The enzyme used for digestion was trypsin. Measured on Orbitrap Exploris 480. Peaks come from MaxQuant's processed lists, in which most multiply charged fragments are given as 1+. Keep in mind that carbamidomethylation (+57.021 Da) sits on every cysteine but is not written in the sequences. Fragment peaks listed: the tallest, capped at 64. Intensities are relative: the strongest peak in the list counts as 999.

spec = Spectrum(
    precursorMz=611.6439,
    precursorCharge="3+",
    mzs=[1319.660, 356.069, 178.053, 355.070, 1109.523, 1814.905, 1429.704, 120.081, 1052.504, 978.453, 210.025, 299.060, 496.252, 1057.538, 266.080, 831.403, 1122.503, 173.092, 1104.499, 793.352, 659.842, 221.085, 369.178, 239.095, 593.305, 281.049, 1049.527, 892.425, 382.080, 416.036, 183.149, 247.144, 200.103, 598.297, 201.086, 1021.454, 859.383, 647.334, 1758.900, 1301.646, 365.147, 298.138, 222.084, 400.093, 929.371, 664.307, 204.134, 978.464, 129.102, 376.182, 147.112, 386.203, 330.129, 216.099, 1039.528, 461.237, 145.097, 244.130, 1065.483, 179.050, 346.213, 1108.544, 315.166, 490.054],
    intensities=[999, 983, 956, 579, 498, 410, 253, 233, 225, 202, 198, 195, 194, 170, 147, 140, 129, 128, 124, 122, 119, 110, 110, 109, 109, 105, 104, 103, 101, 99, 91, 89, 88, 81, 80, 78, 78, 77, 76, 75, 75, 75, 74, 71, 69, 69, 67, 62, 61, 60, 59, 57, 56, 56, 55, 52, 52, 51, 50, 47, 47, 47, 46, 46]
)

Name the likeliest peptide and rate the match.
QSVAQPLGPEN[Deamidated]LHGEQK
Match confidence: fairly high, 95%

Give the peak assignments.
129.102 y1-H2O | 147.112 y1 | 216.099 b2 | 298.138 b3-NH3 | 315.166 b3 | 369.178 b4-NH3 | 386.203 b4 | 461.237 y4 | 496.252 b5-H2O | 593.305 b6-H2O | 598.297 y5 | 1052.504 y9 | 1109.523 y10 | 1301.646 y12-H2O | 1319.660 y12 | 1429.704 b14

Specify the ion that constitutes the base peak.
The m/z 1319.660 peak is y12, meaning the last 12 residues (PLGPENLHGEQK), charge 1+.

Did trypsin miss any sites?
None were missed.